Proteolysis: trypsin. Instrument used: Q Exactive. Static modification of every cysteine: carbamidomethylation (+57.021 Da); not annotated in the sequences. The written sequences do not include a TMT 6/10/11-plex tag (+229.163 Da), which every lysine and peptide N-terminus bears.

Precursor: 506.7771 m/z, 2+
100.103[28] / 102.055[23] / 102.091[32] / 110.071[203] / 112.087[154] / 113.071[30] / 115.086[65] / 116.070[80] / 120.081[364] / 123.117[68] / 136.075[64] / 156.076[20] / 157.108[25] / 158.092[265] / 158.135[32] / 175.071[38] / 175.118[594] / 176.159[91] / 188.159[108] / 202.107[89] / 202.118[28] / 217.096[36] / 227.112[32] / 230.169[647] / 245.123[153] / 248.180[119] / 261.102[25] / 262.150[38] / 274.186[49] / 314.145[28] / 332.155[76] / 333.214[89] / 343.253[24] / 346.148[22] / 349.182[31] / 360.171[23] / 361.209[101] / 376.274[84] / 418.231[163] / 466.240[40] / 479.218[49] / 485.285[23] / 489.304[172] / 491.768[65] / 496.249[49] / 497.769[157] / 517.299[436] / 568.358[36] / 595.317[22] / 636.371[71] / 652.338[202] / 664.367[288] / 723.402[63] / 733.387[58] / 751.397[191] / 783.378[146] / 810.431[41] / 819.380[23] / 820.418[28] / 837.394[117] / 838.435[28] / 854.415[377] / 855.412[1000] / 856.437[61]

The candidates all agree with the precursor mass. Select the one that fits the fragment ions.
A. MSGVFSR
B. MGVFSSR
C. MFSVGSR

Candidate B. The matched b and y ions number 6 for A, 12 for B and 7 for C.

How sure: high, 99%
Annotated peaks:
mz,ion
112.087,immonium R-NH3
120.081,immonium F
157.108,y1-H2O
158.092,y1-NH3
175.071,int SS
175.118,y1
230.169,tag ion
245.123,y2-NH3
262.150,y2
332.155,y3-NH3
333.214,a1
349.182,y3
361.209,b1
418.231,b2
479.218,y4-NH3
489.304,a3
496.249,y4
497.769,parent-H2O^2
517.299,b3
595.317,y5
636.371,a4
652.338,y6
664.367,b4
723.402,a5
733.387,b5-H2O
751.397,b5
810.431,a6
820.418,b6-H2O
838.435,b6